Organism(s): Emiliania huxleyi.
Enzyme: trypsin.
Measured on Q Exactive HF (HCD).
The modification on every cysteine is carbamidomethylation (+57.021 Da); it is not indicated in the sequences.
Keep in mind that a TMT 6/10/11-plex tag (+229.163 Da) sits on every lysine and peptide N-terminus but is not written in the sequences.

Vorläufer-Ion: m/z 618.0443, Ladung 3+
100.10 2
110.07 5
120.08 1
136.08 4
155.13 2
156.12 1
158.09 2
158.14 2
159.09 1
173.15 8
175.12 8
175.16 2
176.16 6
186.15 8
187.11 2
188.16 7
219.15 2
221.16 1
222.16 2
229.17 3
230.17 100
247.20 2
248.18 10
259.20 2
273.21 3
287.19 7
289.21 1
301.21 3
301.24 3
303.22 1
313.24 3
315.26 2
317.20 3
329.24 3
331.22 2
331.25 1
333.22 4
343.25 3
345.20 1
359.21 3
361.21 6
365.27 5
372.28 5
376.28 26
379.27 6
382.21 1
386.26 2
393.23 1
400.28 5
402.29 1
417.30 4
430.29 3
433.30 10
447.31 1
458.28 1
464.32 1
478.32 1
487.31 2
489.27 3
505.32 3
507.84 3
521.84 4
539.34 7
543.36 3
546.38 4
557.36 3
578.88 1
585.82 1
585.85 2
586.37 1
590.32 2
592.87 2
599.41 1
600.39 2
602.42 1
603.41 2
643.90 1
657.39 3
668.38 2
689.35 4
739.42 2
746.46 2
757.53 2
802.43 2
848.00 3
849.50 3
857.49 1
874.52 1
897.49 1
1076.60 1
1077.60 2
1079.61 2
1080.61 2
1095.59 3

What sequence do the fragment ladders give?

The precursor ion (m/z 618.0443, charge 3+) has a neutral mass of 1851.111 Da.

With water plus a proton (19.018) as the starting point, the y ladder from the C-terminus reads:
y1 376.28: +357.26 = K(+229.16)
y2 539.34: +163.06 = Y
y3 668.38: +129.04 = E
y4 739.42: +71.04 = A
y6 897.49: +158.07 = a gap consistent with A + S, or G + T
y8 1095.59: +198.10 = a gap consistent with P + T
Beyond the last y ion, up to the whole peptide (MH+): 756.53 = a stretch of undetermined residues

b series, read from the N-terminus, beginning at a proton (1.007):
b1 287.19: +286.18 = G with the terminal +229.16
b2 400.28: +113.09 = L/I
b3 757.53: +357.25 = K(+229.16)

Result: GLK(198.10 Da)(158.07 Da)AEYK, incomplete where a mass is shown. L stands for leucine or isoleucine, which have the same mass.

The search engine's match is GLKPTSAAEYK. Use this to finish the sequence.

The gap of 198.10 is PT, calculated 198.100.
The gap of 158.07 is SA, calculated 158.069.
The peptide's calculated mass is 1851.107 Da.

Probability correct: 99%
Identified fragments: 230.17 tag ion | 376.28 y1 | 539.34 y2 | 287.19 b1 | 361.21 y4-H2O^2+ | 379.27 b3^2+ | 400.28 b2 | 372.28 a2 | 521.84 b6^2+ | 136.08 Y immonium | 557.36 b7^2+ | 657.39 b9^2+ | 1095.59 y8 | 592.87 b8^2+ | 739.42 y4 | 668.38 y3 | 757.53 b3 | 259.20 a1 | 897.49 y6 | 478.32 b5^2+